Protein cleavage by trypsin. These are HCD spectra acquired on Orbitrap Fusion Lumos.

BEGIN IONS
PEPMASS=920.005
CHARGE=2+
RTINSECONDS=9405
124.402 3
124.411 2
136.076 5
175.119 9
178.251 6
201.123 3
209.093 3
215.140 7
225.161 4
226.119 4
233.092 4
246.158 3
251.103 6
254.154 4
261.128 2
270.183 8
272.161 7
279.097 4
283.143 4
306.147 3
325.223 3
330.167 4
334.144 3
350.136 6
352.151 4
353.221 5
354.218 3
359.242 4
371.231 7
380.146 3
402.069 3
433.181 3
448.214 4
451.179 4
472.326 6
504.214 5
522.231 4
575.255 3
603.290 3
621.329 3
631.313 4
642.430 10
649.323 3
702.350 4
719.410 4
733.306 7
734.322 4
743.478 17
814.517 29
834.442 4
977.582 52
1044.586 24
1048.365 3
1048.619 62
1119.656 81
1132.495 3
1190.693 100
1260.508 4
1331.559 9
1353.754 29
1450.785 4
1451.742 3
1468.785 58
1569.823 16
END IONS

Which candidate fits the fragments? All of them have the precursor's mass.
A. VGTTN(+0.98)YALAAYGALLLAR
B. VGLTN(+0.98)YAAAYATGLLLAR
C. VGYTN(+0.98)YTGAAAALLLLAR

Chosen: B (VGLTN(+0.98)YAAAYATGLLLAR). In terms of matched b and y ions, the counts are 4 for A, 17 for B and 4 for C.

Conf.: firm
Peak assignments:
1190.693	y12
1119.656	y11
1048.619	y10
1468.785	y14
977.582	y9
814.517	y8
1353.754	y13
743.478	y7
1569.823	y15
642.430	y6
175.119	y1
270.183	b3
371.231	b4
272.161	internal-GLT
215.140	internal-LT
350.136	internal-N(+0.98)YA
472.326	y4
251.103	internal-N(+0.98)Y-CO
353.221	b4-H2O
136.076	imm(Y)
279.097	internal-N(+0.98)Y
359.242	y3
1450.785	y14-H2O
702.350	b7-H2O
330.167	internal-LTN(+0.98)
631.313	b6-H2O
621.329	a6
246.158	y2
306.147	internal-YAA
380.146	internal-TN(+0.98)Y
649.323	b6